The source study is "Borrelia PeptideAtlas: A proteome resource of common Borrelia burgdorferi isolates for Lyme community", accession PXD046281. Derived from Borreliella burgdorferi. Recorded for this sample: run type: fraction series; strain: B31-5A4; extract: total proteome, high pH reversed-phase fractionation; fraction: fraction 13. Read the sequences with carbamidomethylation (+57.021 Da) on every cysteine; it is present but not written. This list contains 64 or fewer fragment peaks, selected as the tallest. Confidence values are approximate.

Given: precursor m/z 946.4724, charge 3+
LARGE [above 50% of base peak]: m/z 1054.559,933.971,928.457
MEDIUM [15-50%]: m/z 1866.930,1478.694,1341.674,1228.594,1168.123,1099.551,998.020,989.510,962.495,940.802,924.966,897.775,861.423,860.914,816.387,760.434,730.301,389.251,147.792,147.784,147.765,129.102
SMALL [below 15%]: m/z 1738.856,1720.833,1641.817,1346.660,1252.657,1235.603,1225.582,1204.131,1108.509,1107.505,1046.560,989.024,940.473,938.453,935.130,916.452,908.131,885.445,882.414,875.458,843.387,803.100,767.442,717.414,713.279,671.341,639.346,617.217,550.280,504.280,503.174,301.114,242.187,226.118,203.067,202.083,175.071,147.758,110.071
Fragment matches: y(16)^2 933.971; y(18)^2 1054.559; y(9) 1099.551; y(16)-H2O^2 924.966; y(8) 962.495; y(1)-H2O 129.102; y(17)^2 998.020; b(7) 730.301; precursor-NH3^3 940.802; y(3) 389.251; b(16)-NH3^2 861.423; y(6) 760.434; y(20)^2 1168.123; y(10) 1228.594; y(17)-NH3^2 989.510; y(11) 1341.674; y(16) 1866.930; precursor-H2O^3 940.473; b(7)-NH3 713.279; y(9)^2 550.280; b(5) 503.174; a(2) 175.071; y(15)^2 885.445; y(24)^3 908.131; int LK 242.187; b(2) 203.067; b(16) 1738.856; int PQ 226.118; b(8) 843.387; b(6) 617.217; y(4) 504.280; Imm-H 110.071; y(14) 1641.817; y(17)-H2O^2 989.024; y(7) 875.458; y(11)^2 671.341; int PQSNVL 639.346; int SN 202.083; int N[Deamidated]NA 301.114
What it could be:
1) DSN[Deamidated]NANILKPQSNVLEHSDQKDNKK - tentative
2) DSNN[Deamidated]ANILKPQSNVLEHSDQKDNKK - tentative
Measured neutral mass: 2836.395 Da